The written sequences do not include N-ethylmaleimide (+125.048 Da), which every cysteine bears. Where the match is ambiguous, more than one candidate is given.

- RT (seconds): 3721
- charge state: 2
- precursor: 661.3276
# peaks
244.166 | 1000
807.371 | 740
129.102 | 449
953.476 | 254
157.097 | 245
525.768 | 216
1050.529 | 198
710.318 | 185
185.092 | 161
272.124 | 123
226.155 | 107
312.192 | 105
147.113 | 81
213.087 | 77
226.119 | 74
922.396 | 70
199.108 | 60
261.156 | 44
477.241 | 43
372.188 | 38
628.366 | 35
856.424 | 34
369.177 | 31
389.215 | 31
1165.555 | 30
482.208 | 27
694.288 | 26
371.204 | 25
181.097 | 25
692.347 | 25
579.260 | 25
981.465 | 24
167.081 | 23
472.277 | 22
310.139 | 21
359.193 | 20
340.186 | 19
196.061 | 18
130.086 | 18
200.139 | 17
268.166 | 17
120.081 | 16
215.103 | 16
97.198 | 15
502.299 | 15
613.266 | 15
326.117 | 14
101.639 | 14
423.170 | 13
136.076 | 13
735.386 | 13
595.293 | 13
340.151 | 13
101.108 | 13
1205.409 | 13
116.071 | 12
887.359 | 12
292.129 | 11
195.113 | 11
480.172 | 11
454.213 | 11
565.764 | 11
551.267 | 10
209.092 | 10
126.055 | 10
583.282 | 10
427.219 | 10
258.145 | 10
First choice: GVDPPCGVLDPK, 0.99
Mods: only the fixed ones
Precursor error: +1.7 ppm
Backbone bonds with an ion: 9 of 11
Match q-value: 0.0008
Order not fixed by the main ion series: G1-V2, G7-V8
Peak labels:
imm. K 101.11
a2+ 129.10
y1-NH3+ 130.09
y1+ 147.11
b2+ 157.10
int(DP-CO) 185.09
int(PP) 195.11
int(DP) 213.09
int(VD) 215.10
y2-H2O+ 226.16
y2+ 244.17
b3+ 272.12
int(DPP) 310.14
int(PC) 326.12
y3+ 359.19
b4+ 369.18
int(PPC) 423.17
y4+ 472.28
y8++ 477.24
int(PCGV) 482.21
y9++ 525.77
int(PPCGV) 579.26
y10++ 583.28
int(PCGVL) 595.29
y6+ 628.37
int(PPCGVL) 692.35
b6+ 694.29
int(PCGVLD) 710.32
y7+ 856.42
y8+ 953.48
y9+ 1050.53
y10+ 1165.56

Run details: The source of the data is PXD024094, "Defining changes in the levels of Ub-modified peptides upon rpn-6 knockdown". Sample: Caenorhabditis elegans. The sample: material: whole worms; genotype: wild type; time: day 5 of adulthood; extract: diGly (K-ε-GG) peptide enrichment; treatment: vector RNAi (control). Enzyme used for proteolysis: trypsin. Spectra were acquired by HCD fragmentation; the instrument was Q Exactive HF.